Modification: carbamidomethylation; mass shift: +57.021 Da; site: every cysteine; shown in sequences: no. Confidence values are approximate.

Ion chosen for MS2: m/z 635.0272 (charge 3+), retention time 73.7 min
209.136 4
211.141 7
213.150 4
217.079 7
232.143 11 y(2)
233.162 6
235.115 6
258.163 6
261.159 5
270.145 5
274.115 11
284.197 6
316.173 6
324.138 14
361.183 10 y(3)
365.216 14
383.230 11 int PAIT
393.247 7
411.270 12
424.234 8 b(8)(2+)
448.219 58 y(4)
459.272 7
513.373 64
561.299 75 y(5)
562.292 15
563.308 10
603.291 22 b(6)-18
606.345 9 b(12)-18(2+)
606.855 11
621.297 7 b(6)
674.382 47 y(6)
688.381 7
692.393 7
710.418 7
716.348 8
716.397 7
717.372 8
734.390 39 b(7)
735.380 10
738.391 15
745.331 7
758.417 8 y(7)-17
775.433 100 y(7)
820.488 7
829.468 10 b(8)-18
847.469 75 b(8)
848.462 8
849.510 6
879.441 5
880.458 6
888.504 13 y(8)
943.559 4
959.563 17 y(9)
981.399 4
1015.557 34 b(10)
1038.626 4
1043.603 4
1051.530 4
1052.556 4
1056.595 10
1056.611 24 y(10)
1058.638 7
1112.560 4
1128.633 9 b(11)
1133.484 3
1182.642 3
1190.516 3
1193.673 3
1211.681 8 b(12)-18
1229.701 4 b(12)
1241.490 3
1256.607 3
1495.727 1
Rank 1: EGHPVTLLPAITLLSEGR (prob. 0.99)
Modified residues: none | Elemental formula: C85H143N23O26 | Monoisotopic mass: 1902.0575 Da | Cleavages seen: 11 of 17 | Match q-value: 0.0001 | Order taken from the database: E1-T6, G17-R18

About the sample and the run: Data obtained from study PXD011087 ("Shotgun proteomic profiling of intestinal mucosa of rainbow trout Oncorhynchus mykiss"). Sample from Oncorhynchus mykiss. Protease: trypsin. For these measurements the instrument was TripleTOF 5600.